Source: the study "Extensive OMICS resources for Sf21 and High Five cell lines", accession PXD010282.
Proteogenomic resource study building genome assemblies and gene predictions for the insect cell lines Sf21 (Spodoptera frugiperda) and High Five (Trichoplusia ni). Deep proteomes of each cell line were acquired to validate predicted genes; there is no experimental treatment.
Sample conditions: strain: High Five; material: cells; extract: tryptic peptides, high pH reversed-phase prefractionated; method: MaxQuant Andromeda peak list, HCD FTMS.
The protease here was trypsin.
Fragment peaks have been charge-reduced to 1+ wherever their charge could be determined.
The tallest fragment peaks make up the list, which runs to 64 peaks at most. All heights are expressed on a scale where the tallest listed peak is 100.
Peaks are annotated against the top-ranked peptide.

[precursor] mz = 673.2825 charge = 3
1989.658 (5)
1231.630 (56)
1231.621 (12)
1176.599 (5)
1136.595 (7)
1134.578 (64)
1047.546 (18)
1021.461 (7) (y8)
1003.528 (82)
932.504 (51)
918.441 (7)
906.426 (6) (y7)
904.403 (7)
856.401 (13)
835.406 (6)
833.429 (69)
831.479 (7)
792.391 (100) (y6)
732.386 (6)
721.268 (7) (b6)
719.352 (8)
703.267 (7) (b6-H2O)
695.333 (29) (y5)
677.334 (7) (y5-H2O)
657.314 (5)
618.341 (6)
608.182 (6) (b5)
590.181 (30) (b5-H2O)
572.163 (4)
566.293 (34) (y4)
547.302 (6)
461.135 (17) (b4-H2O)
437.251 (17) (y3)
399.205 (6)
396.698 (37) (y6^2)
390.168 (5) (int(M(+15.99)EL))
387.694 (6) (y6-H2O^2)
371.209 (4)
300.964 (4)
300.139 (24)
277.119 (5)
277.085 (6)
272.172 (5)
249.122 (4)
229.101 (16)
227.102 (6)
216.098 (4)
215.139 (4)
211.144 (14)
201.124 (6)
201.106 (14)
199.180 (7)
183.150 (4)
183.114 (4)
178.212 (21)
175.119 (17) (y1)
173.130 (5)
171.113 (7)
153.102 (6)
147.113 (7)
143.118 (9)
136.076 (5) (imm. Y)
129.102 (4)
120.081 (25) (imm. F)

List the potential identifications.
ESDM(+15.99)ELFEDNPEEYVR (0.99)

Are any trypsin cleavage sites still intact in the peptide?
Zero missed sites.

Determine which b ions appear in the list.
b5 and b6.

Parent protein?
Exportin-2 (LOC118277549, A0A9R0EWW2, Spodoptera frugiperda), residues 358 to 373; it is shared, with other genes numbering 2.